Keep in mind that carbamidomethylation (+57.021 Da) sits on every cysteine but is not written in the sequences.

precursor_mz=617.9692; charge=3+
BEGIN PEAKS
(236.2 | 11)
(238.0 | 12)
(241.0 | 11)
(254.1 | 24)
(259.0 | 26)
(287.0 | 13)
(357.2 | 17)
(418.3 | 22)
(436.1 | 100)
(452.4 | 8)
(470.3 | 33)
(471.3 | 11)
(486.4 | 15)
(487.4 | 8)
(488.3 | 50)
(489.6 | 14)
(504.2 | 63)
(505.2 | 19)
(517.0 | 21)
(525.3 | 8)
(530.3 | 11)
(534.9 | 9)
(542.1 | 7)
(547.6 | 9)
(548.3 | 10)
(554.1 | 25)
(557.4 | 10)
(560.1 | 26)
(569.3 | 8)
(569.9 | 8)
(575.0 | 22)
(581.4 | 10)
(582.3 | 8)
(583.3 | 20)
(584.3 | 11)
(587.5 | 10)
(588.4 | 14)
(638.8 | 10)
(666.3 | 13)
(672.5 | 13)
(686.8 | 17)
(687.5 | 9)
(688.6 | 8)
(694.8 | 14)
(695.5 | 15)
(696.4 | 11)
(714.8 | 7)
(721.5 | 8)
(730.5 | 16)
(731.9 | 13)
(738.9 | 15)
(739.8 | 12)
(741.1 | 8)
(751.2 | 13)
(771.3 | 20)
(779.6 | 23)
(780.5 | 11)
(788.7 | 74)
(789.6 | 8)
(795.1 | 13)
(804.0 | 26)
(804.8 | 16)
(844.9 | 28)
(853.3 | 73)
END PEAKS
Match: NMKKVACSNDKLSVEE
Probability: 0.99
Monoisotopic mass: 1850.8866 Da | Mass error: -0.5 ppm | Share of listed intensity explained: 25% | Cleavages seen: 8 of 15 | Source protein: Checkpoint signal transducer rad25 (rad25, P42657) | Neutral mass: 1850.886 Da | Order not fixed by the main ion series: N1-M2, K3-A6, C7-D10
Peak identities: 804.0 -> y14++, 672.5 -> b6, 575.0 -> b10++, 638.8 -> b11++, 695.5 -> b12++, 738.9 -> b13++, 788.7 -> b14++, 853.3 -> b15++, 569.3 -> b15+++, 357.2 -> b3-NH3, 583.3 -> b5-H2O

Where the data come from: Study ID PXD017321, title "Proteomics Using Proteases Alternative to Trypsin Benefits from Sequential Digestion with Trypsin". Sampled organism(s): Schizosaccharomyces pombe OY26. The sample: strain: oy26; material: whole cell lysate; extract: in-gel digest with GluC. Enzymatic digestion was performed using Glu-C. The spectra come from LTQ Orbitrap Elite, and fragmentation was by CID. Fragments were measured at unit resolution, so match them within 0.5 m/z.